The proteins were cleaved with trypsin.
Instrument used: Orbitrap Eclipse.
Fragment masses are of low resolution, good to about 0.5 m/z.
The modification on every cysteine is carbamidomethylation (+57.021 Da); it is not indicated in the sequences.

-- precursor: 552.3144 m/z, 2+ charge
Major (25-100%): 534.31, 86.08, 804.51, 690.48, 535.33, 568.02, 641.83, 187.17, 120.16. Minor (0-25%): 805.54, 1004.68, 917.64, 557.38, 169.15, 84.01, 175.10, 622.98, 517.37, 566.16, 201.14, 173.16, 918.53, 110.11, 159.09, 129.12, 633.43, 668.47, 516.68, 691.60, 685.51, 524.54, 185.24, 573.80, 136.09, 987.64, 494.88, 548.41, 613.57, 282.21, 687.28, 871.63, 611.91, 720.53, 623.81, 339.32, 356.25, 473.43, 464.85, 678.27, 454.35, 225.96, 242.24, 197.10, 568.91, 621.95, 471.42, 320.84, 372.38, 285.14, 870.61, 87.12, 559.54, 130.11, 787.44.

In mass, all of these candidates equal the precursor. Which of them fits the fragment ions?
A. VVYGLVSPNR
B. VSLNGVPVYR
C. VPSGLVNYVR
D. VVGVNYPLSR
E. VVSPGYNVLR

The answer is VSLNGVPVYR, option B.

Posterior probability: 99%
Marked peaks: 86.08 [L/I immonium], 136.09 [Y immonium], 159.09 [a2], 169.15 [b2-H2O], 175.10 [y1], 187.17 [b2], 282.21 [b3-H2O], 454.35 [b5-NH3], 471.42 [b5], 517.37 [y4-NH3], 534.31 [y4], 535.33 [y4 13C], 633.43 [y5], 690.48 [y6], 691.60 [y6 13C], 787.44 [y7-NH3], 804.51 [y7], 805.54 [y7 13C], 917.64 [y8], 918.53 [y8 13C], 987.64 [y9-NH3], 1004.68 [y9]